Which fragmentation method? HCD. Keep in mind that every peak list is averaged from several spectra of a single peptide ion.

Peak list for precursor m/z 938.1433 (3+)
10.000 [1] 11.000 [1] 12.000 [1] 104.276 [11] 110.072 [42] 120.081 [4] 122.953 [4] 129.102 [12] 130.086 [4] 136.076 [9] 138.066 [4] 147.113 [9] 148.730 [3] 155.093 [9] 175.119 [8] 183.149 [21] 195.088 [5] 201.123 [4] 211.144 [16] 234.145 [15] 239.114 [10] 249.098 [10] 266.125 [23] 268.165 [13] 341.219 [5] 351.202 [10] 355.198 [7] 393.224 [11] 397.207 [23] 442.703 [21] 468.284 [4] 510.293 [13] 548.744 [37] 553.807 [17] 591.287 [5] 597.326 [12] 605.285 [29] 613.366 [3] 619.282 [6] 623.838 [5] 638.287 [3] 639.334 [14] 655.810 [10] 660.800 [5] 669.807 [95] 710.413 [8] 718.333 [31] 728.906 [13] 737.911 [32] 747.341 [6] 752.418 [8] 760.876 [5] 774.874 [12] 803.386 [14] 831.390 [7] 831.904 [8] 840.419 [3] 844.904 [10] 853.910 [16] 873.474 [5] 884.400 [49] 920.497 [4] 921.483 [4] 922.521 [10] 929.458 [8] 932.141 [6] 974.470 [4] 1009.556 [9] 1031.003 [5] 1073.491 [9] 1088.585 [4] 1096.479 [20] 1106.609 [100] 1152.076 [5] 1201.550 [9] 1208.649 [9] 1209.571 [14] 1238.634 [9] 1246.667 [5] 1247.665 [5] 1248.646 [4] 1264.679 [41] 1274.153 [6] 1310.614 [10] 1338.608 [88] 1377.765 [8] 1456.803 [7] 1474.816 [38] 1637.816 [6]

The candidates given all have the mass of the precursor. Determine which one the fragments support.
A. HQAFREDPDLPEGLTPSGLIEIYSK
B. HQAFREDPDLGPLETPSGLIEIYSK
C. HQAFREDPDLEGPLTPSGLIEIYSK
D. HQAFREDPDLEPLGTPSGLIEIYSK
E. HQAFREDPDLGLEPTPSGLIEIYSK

Answer: D

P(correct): 0.99
Peak assignments: 147.113: y(1) | 234.145: y(2) | 397.207: y(3) | 510.293: y(4) | 639.334: y(5) | 752.418: y(6) | 922.521: y(8) | 1009.556: y(9) | 1106.609: y(10) | 553.807: y(10)²⁺ | 1264.679: y(12) | 1377.765: y(13) | 1474.816: y(14) | 737.911: y(14)²⁺ | 1238.634: y(22)²⁺ | 1274.153: y(23)²⁺ | 266.125: b(2) | 884.400: b(7) | 442.703: b(7)²⁺ | 1096.479: b(9) | 548.744: b(9)²⁺ | 1209.571: b(10) | 605.285: b(10)²⁺ | 1338.608: b(11) | 669.807: b(11)²⁺ | 718.333: b(12)²⁺ | 774.874: b(13)²⁺ | 803.386: b(14)²⁺ | 853.910: b(15)²⁺ | 974.470: b(18)²⁺ | 1031.003: b(19)²⁺ | 1152.076: b(21)²⁺ | 129.102: y(1)-H2O | 130.086: y(1)-NH3 | 1246.667: y(12)-H2O | 623.838: y(12)-H2O²⁺ | 1456.803: y(14)-H2O | 728.906: y(14)-H2O²⁺ | 249.098: b(2)-NH3 | 660.800: b(11)-H2O²⁺ | 844.904: b(15)-H2O²⁺ | 1310.614: a(11) | 932.141: prec-H2O³⁺ | 183.149: PL-CO internal | 211.144: PL internal | 268.165: PLG internal | 355.198: PSGL internal | 468.284: PSGLI internal | 597.326: PSGLIE internal | 110.072: Imm-H | 120.081: Imm-F | 136.076: Imm-Y | 1247.665: y(12)-H2O M+1